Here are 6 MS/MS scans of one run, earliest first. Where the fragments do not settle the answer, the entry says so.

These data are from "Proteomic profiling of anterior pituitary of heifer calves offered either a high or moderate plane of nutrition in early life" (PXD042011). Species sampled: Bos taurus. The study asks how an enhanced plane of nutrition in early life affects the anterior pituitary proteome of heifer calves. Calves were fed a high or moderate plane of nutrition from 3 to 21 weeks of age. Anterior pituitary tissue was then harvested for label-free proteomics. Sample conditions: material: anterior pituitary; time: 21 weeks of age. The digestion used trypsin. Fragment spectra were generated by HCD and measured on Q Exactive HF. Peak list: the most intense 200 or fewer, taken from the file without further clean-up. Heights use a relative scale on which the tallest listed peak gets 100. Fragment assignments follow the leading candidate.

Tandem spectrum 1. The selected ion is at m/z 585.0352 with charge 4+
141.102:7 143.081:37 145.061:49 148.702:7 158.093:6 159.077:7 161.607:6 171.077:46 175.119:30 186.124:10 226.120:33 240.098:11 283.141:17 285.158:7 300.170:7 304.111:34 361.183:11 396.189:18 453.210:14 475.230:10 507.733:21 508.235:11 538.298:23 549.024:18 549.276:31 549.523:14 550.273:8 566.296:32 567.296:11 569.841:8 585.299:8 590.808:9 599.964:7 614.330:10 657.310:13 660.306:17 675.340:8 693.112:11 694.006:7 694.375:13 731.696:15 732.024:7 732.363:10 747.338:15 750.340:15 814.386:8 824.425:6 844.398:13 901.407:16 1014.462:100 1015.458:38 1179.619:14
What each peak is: {"175.12": "y(1)+", "361.18": "y(3)+", "475.23": "y(4)+", "660.31": "y(6)+", "747.34": "y(7)+", "844.40": "y(8)+", "901.41": "y(9)+", "1014.46": "y(10)+", "507.73": "y(10)++", "657.31": "y(13)++", "750.34": "y(15)++", "814.39": "y(16)++", "599.96": "y(18)+++", "694.01": "y(21)+++", "731.70": "y(22)+++", "549.02": "y(22)++++", "145.06": "b(2)+", "158.09": "y(1)-NH3+", "240.10": "b(3)-H2O+", "143.08": "int(P[Oxidation]G-CO)", "171.08": "int(P[Oxidation]G)", "186.12": "int(KG)", "226.12": "int(PQ)", "283.14": "int(GPQ)", "396.19": "int(P[Oxidation]GPQ)", "453.21": "int(P[Oxidation]GPQG)", "566.30": "int(P[Oxidation]GPQGI)", "508.24": "y(10)++ isotope", "549.28": "y(22)++++ isotope", "549.52": "y(22)++++ 2nd isotope", "567.30": "int(P[Oxidation]GPQGI) isotope", "732.02": "y(22)+++ isotope", "732.36": "y(22)+++ 2nd isotope", "1015.46": "y(10)+ isotope"}
Putative peptide: GSP[Oxidation]GPQGIKGENGKP[Oxidation]GPSGQNGER
Conf.: likely
Not ruled out: none

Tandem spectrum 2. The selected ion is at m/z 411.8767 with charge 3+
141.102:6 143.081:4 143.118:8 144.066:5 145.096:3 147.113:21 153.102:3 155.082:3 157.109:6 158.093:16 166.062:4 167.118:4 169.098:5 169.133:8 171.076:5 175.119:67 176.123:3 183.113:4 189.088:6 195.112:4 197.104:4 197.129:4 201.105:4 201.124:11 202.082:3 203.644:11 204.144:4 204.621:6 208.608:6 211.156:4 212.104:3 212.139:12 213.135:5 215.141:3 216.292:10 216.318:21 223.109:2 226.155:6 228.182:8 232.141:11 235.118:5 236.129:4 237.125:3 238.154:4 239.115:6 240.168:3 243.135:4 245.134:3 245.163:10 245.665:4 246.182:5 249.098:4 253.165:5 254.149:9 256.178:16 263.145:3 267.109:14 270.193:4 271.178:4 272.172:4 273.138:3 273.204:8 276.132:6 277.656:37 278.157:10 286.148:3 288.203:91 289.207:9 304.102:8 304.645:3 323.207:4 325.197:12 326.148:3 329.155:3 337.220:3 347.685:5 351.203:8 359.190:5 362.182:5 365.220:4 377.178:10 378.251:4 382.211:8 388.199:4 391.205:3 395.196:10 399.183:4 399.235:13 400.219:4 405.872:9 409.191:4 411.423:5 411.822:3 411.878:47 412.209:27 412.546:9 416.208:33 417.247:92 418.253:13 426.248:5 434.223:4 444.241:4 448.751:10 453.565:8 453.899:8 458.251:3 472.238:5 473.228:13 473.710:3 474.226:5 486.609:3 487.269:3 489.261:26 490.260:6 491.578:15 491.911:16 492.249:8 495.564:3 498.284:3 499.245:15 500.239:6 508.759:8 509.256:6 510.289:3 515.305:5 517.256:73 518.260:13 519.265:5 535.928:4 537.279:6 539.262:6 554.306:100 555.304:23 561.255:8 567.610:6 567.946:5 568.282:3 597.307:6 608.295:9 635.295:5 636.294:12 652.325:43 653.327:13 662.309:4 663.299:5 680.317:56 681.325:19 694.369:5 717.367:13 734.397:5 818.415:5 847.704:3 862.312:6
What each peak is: {"175.12": "y(1)+", "288.20": "y(2)+", "417.25": "y(3)+", "554.31": "y(4)+", "277.66": "y(4)++", "717.37": "y(5)+", "359.19": "y(5)++", "818.42": "y(6)+", "539.26": "y(8)++", "256.18": "b(2)+", "416.21": "b(3)+", "208.61": "b(3)++", "517.26": "b(4)+", "680.32": "b(5)+", "409.19": "b(6)++", "473.71": "b(7)++", "157.11": "y(1)-H2O+", "158.09": "y(1)-NH3+", "270.19": "y(2)-H2O+", "271.18": "y(2)-NH3+", "399.24": "y(3)-H2O+", "400.22": "y(3)-NH3+", "537.28": "y(4)-NH3+", "399.18": "b(3)-NH3+", "499.25": "b(4)-H2O+", "662.31": "b(5)-H2O+", "663.30": "b(5)-NH3+", "228.18": "a(2)+", "489.26": "a(4)+", "652.33": "a(5)+", "405.87": "p-H2O+++", "411.88": "p+++", "215.14": "int(EL-CO)", "239.12": "int(HE-CO)", "243.14": "int(EL)", "249.10": "int(HE-H2O)", "267.11": "int(HE)", "176.12": "y(1)+ isotope", "278.16": "y(4)++ isotope", "289.21": "y(2)+ isotope", "412.21": "p+++ isotope", "412.55": "p+++ 2nd isotope", "418.25": "y(3)+ isotope", "490.26": "a(4)+ isotope", "518.26": "b(4)+ isotope", "519.27": "b(4)+ 2nd isotope", "555.30": "y(4)+ isotope", "653.33": "a(5)+ isotope", "681.33": "b(5)+ isotope"}
Putative peptide: RVC[Carbamidomethyl]TYHELR
Conf.: near certain
Not ruled out: none
PTMs: carbamidomethylation on C3 | Precursor error: -0.1 ppm | Share of listed intensity explained: 62% | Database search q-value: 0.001 | Protein: Lutropin subunit beta (LHB, P04651) | Cleavage: one end was not made by the enzyme

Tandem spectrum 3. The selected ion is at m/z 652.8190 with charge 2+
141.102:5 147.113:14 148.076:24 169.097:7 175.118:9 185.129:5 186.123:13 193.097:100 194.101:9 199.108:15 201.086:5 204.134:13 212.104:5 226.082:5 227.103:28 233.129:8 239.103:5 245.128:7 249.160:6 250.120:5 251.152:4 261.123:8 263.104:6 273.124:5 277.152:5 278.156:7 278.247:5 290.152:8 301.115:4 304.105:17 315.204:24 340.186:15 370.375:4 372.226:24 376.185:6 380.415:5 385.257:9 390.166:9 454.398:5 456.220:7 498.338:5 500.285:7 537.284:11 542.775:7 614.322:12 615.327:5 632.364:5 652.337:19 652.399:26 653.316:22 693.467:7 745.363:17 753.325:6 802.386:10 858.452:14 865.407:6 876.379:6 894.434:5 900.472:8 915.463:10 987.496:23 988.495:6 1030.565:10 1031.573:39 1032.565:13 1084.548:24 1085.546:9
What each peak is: {"147.11": "y(1)+", "315.20": "y(3)+", "500.29": "y(5)+", "614.32": "y(6)+", "745.36": "y(7)+", "858.45": "y(8)+", "987.50": "y(9)+", "1084.55": "y(10)+", "542.78": "y(10)++", "876.38": "b(7)+", "193.10": "a(1)+", "290.15": "a(2)+", "340.19": "int(PEI)", "194.10": "a(1)+ isotope", "615.33": "y(6)+ isotope", "988.50": "y(9)+ isotope", "1085.55": "y(10)+ isotope"}
Putative peptide: [Carbamidomethyl]-YPEIMNANPAK
Conf.: likely
Not ruled out: none

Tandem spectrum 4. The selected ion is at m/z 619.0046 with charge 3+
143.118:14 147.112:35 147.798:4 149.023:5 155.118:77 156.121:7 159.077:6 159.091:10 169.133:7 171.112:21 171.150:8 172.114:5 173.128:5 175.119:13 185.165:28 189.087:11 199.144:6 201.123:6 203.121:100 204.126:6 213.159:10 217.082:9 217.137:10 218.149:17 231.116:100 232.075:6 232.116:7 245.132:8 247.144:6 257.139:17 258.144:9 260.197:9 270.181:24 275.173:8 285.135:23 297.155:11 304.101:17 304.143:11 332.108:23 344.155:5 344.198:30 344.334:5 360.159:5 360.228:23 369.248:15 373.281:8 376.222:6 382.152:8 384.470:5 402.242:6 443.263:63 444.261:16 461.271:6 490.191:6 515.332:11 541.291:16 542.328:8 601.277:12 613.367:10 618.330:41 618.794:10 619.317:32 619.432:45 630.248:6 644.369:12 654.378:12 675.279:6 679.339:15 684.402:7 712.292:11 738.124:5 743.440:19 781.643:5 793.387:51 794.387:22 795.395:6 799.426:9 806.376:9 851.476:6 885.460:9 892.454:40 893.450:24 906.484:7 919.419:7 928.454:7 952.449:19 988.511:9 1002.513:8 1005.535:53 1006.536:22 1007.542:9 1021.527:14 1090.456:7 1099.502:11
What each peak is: {"147.11": "y(1)+", "275.17": "y(2)+", "443.26": "y(4)+", "542.33": "y(5)+", "613.37": "y(6)+", "684.40": "y(7)+", "799.43": "y(8)+", "171.11": "b(2)+", "270.18": "b(3)+", "369.25": "b(4)+", "143.12": "a(2)+", "172.11": "b(2)+ isotope"}
Putative peptide: AVVVVTGGSGVEDAAVPAQK isolated at M+1
Conf.: near certain
Not ruled out: none
PTMs: none | Share of listed intensity explained: 14% | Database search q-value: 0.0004 | Protein: von Willebrand factor A domain-containing protein 2 (VWA2, A0AAA9SUQ2)

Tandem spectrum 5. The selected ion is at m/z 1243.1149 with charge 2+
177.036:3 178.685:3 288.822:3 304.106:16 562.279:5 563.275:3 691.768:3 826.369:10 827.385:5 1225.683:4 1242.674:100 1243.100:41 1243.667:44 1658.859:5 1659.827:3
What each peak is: {"562.28": "y(4)+", "1658.86": "y(15)+", "826.37": "b(6)+"}
Putative peptide: VYYREDLSPSVTQLAAEC[Carbamidomethyl]VQR isolated at M+1
Conf.: toss-up
Not ruled out: none

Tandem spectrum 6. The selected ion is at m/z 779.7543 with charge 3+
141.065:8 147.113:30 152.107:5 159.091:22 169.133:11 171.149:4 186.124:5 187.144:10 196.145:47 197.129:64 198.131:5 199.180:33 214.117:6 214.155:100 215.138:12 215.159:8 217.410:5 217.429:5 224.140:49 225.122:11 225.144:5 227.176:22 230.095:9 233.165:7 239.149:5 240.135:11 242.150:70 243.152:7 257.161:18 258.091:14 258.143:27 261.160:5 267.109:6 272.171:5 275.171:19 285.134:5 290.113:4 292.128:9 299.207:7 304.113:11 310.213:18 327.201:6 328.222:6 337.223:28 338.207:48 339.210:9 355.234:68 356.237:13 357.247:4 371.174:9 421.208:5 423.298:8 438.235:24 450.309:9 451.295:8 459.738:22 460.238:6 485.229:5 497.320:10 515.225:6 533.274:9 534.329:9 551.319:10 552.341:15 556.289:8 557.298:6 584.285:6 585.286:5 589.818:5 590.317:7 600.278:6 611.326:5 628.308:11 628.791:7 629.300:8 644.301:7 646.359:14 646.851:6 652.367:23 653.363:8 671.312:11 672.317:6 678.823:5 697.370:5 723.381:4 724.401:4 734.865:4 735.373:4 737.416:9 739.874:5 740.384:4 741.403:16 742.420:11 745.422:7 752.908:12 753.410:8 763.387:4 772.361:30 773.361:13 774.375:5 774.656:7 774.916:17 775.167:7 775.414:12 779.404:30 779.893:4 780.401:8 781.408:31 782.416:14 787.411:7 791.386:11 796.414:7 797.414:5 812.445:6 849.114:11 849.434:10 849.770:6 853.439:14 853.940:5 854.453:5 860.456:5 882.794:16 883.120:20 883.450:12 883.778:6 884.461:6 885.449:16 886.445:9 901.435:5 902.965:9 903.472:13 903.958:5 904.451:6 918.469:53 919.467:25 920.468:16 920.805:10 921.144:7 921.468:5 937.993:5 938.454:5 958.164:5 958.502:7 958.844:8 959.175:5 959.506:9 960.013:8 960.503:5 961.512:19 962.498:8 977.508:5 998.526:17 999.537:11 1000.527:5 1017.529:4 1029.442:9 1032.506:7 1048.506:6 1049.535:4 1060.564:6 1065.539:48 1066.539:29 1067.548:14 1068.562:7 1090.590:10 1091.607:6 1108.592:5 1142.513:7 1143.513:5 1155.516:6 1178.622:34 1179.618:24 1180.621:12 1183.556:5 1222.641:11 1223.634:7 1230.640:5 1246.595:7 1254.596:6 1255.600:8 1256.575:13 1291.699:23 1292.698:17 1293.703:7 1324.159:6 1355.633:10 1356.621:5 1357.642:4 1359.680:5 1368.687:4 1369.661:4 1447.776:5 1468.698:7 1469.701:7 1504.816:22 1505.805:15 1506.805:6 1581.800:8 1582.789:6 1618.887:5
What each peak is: {"272.17": "y(2)+", "497.32": "y(4)+", "745.42": "y(6)+", "860.46": "y(7)+", "961.51": "y(8)+", "1060.56": "y(9)+", "421.21": "b(4)+", "977.51": "b(9)+", "1090.59": "b(10)+", "796.41": "b(14)++", "290.11": "b(3)-H2O+", "959.51": "b(9)-H2O+", "787.41": "b(14)-H2O++", "159.09": "immonium W", "960.50": "b(9)-H2O+ isotope"}
Putative peptide: GSYLSKPLMIWVTDTFPKPR isolated at M+1
Conf.: long shot
Not ruled out: none